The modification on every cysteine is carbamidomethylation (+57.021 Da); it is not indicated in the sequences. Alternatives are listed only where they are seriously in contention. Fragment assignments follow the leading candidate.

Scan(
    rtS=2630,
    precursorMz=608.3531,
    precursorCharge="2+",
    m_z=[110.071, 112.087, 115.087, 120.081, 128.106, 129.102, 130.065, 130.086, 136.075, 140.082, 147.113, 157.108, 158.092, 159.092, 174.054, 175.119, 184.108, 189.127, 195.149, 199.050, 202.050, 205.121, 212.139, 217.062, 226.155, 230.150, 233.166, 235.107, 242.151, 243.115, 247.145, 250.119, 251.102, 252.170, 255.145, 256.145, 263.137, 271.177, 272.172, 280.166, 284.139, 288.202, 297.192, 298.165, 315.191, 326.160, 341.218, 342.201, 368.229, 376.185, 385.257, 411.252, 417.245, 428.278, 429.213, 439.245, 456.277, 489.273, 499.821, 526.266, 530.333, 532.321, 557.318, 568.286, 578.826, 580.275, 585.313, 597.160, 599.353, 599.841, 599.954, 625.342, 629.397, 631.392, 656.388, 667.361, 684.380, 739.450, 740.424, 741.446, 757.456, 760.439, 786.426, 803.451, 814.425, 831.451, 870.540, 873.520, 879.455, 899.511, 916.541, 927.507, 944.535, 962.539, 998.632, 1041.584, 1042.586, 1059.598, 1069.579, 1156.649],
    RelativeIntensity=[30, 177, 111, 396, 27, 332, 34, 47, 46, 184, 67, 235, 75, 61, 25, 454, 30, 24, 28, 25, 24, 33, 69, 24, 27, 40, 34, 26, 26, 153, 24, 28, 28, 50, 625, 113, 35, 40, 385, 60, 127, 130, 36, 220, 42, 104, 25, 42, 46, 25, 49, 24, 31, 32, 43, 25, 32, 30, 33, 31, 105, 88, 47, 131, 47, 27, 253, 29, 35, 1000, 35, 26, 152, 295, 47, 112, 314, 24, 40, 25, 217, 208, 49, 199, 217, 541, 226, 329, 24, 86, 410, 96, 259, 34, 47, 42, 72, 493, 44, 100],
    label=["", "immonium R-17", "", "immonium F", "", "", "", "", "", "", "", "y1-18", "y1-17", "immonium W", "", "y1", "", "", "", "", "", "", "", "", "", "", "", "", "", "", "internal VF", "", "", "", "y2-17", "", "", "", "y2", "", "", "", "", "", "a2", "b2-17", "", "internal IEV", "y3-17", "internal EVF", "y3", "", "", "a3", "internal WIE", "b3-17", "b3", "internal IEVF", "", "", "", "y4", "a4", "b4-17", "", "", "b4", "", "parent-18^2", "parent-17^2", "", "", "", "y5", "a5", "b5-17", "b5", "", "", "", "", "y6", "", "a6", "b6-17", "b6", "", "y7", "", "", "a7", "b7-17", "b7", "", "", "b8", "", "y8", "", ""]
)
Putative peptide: RWIEVFIPR
Estimated confidence: 99%
Formula: C59H90N16O12
Theoretical neutral mass: 1214.6924 Da
Bond coverage: 8 of 8
Measured neutral mass: 1214.692 Da
Order taken from the database: none

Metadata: Experimental condition: run type: standard. Dissociation method: HCD. The peptides are synthetic standards.